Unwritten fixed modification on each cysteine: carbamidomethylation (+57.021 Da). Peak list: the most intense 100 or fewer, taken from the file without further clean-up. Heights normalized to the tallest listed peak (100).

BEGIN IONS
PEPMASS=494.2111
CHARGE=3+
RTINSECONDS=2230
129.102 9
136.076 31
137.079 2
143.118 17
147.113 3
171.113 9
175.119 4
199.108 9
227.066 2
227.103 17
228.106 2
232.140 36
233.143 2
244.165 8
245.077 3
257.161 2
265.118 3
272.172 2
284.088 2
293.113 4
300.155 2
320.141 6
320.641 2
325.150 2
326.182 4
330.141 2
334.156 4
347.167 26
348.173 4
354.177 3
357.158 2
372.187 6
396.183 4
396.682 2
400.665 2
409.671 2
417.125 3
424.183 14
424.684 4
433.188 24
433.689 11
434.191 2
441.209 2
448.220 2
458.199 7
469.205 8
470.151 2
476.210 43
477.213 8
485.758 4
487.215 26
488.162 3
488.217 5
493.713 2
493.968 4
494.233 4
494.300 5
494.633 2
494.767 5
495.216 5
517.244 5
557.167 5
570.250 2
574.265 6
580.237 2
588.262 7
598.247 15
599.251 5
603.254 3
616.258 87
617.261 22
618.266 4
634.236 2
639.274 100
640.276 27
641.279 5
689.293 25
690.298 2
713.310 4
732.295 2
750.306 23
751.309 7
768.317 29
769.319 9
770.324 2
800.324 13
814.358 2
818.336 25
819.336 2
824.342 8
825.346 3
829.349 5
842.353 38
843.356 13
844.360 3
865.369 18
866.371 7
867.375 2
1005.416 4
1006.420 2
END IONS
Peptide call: KAGDDEPEYEDGR, probability 99%
Modifications: none | Calculated monoisotopic mass: 1479.6114 Da | Mass error: +0.1 ppm | Explained intensity: 79% | Bonds covered: 10 of 12 | From protein: DNA (cytosine-5)-methyltransferase 3A (DNMT3A, Q9Y6K1) | Position in protein: 276-288 | Observed mass: 1479.611 Da | Peptide ends: one end was not made by the enzyme
Identified fragments: y5 (639.274), b6 (616.258), y4 (476.210), b8 (842.353), y2 (232.140), immonium Y (136.076), y6 (768.317), y5 13C (640.276), y3 (347.167), b5 (487.215), y7++ (433.188), y6-H2O (750.306), b6 13C (617.261), y7 (865.369), internal EP (227.103), b6-H2O (598.247), y7-H2O++ (424.183), b8 13C (843.356), y7++ 13C (433.689), y6 13C (769.319), internal EP-CO (199.108), b5-H2O (469.205), y4 13C (477.213), b8-H2O (824.342), y6-H2O 13C (751.309), a6 (588.262), y4-H2O (458.199), y7 13C (866.371), y5++ (320.141), b4 (372.187), b5 13C (488.217), y5 13C2 (641.279), b6-H2O 13C (599.251), y7-H2O++ 13C (424.684), internal EY (293.113), b6 13C2 (618.266), b9 (1005.416), b7 (713.310), y3 13C (348.173), y1 (175.119), internal GDDE (417.125), internal EY-CO (265.118), b8 13C2 (844.360), b8-H2O 13C (825.346), internal DE (245.077), b4-H2O (354.177), internal PEYED (634.236), y5++ 13C (320.641), y7++ 13C2 (434.191), a8 (814.358), y2 13C (233.143), b7++ (357.158), immonium Y 13C (137.079), y7 13C2 (867.375), internal DE-H2O (227.066), b3 (257.161), internal EP 13C (228.106), b9 13C (1006.420), y6 13C2 (770.324), y3-NH3 (330.141)

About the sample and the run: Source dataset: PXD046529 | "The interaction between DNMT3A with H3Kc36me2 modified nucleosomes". The sample was taken from Homo sapiens. Cross-linking mass spectrometry of recombinant DNMT3A1 (residues 1-427) bound to H3Kc36me2-modified nucleosomes, to map the interfaces between the methyltransferase and the nucleosome. All runs come from one cross-linked complex and are repeat injections or replicates, with no condition groups. The sample: material: recombinant DNMT3A1 (1-427) in complex with H3Kc36me2 nucleosomes; treatment: EDC/sulfo-NHS cross-linking; extract: gel bands above DNMT3A1 1-427, tryptic digest. Proteins were cut into peptides with trypsin. The instrument in this experiment was Orbitrap Fusion Lumos.